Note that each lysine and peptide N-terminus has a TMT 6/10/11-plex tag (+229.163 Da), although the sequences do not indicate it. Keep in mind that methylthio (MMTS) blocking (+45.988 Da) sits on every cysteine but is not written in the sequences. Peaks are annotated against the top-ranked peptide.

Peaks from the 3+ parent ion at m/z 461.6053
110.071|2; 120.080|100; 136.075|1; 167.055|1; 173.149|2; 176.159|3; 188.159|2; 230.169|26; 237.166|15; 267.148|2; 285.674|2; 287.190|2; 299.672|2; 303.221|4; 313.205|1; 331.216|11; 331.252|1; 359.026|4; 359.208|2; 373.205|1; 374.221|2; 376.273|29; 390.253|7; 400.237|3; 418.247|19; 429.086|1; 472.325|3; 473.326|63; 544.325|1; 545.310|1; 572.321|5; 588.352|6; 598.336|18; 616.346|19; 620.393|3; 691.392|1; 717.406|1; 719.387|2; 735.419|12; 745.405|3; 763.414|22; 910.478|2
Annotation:
| m/z | ion |
|---|---|
| 376.273 | y1 +K |
| 473.326 | y2 +P |
| 237.166 | y2^2 |
| 620.393 | y3 +F |
| 331.216 | b1 +T |
| 418.247 | b2 +S |
| 616.346 | b4 +PT |
| 763.414 | b5 +F |
| 910.478 | b6 +F |
| 400.237 | b2-18 |
| 598.336 | b4-18 |
| 745.405 | b5-18 |
| 303.221 | a1 |
| 390.253 | a2 |
| 588.352 | a4 |
| 735.419 | a5 |
| 120.080 | imm(F) |
| 230.169 | tag ion |
Sequence: TSPTFFPK
Assignment confidence: very strong, 99%
Alternatives: none
PTMs: only the fixed ones
Elemental formula: C61[13C]8H105N11[15N]2O16
Calculated monoisotopic mass: 1381.8011 Da
Precursor mass error: -5.1 ppm
Bonds covered: 6 of 7
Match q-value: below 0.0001
Order not fixed by the main ion series: P3-T4

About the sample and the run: The study's record names Mus musculus and Rattus norvegicus. Digested with trypsin. Measurements were performed with Q Exactive HF as the instrument.